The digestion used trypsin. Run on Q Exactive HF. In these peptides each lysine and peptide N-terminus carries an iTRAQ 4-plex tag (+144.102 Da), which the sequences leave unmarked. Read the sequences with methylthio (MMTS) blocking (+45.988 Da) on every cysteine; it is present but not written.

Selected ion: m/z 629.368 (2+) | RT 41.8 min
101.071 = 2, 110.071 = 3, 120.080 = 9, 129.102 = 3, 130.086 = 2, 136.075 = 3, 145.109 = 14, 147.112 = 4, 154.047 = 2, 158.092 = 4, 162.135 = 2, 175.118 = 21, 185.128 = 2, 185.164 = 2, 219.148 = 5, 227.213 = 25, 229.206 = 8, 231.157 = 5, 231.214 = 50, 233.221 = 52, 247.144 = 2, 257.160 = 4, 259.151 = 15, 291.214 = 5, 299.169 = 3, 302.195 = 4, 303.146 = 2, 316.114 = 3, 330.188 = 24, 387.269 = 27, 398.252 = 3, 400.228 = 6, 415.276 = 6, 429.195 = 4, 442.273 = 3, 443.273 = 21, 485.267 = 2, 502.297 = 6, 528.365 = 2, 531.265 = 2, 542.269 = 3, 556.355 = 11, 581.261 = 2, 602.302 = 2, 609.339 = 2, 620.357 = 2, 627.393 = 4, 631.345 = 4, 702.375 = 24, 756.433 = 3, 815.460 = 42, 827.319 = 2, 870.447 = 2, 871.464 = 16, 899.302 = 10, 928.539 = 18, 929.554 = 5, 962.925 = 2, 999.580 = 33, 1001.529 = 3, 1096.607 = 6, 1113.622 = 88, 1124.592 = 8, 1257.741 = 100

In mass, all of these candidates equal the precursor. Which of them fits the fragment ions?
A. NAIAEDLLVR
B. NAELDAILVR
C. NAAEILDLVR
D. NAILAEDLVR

The answer is D, NAILAEDLVR.

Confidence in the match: 0.99
Ions assigned: 145.109 intact tag, 158.092 y1-NH3+, 175.118 y1+, 231.157 a1+, 257.160 y2-NH3+, 259.151 b1+, 302.195 a2+, 316.114 int. AED, 330.188 b2+, 387.269 y3+, 415.276 a3+, 429.195 int. LAED, 443.273 b3+, 485.267 y4-NH3+, 502.297 y4+, 528.365 a4+, 556.355 b4+, 620.357 parent-H2O++, 627.393 b5+, 631.345 y5+, 702.375 y6+, 756.433 b6+, 815.460 y7+, 871.464 b7+, 928.539 y8+, 999.580 y9+